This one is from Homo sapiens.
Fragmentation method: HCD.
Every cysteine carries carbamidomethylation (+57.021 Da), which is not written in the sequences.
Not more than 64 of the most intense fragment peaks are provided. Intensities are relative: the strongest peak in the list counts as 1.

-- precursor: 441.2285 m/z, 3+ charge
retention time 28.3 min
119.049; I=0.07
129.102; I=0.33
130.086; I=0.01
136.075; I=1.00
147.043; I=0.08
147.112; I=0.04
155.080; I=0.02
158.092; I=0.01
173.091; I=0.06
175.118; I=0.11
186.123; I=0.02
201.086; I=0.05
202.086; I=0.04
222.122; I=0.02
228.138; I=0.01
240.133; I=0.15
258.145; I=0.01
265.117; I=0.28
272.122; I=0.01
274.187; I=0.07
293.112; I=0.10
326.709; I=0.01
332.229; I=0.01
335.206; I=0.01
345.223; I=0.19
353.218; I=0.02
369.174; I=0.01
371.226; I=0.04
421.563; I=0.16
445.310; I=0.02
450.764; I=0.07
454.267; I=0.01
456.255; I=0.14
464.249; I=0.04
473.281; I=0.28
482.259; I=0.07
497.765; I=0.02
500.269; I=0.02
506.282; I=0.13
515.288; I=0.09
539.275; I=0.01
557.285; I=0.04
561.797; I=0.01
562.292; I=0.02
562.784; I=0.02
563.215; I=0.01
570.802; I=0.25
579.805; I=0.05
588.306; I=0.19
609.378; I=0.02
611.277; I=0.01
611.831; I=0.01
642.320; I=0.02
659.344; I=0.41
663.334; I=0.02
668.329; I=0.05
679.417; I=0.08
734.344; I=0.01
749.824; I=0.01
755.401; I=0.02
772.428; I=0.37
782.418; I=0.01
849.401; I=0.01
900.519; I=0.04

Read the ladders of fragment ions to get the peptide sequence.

Converting the precursor at m/z 441.2285 (3+) to neutral mass gives 1320.664 Da.

Stepping through the y ions from the C-terminus, beginning from water plus a proton (19.018):
y1 175.118: +156.100 = R
y2 274.187: +99.069 = V
y3 345.223: +71.036 = A
y4 473.281: +128.058 = Q
y5 588.306: +115.025 = D
y6 659.344: +71.038 = A
y7 772.428: +113.084 = L/I
y8 900.519: +128.091 = K
From the last y ion to the intact peptide (MH+): 421.15 = an unresolved gap

From a start of one proton (1.007), the b ions read from the N-terminal end:
b2 293.112: +292.105 = a gap consistent with E + Y
b? 663.334: +370.222 = an unresolved gap
b? 849.401: +186.067 = a gap consistent with W, or A + D, or E + G

The complement of y 900.519 lies 129.05 from b 293.112: E

That gives {292.105}EKLADQAVR; these steps do not settle the rest. L stands for leucine or isoleucine, which have the same mass.

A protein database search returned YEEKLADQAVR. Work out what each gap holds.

292.105: YE, 292.106 by calculation
Whole peptide: calculated 1320.667 Da, measured 1320.664.

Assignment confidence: 99%
Peak labels:
m/z 136.075: immonium Y
m/z 659.344: y6
m/z 772.428: y7
m/z 265.117: a2
m/z 473.281: y4
m/z 570.802: y10-H2O++
m/z 345.223: y3
m/z 588.306: y5
m/z 240.133: int(EK-H2O)
m/z 456.255: y4-NH3
m/z 506.282: y9-H2O++
m/z 175.118: y1
m/z 293.112: b2
m/z 515.288: y9++
m/z 274.187: y2
m/z 450.764: y8++
m/z 579.805: y10++
m/z 371.226: int(EKL)
m/z 900.519: y8
m/z 663.334: b5
m/z 755.401: y7-NH3
m/z 353.218: int(EKL-H2O)
m/z 500.269: int(EEKL)
m/z 642.320: y6-NH3
m/z 258.145: int(EK)
m/z 158.092: y1-NH3
m/z 849.401: b7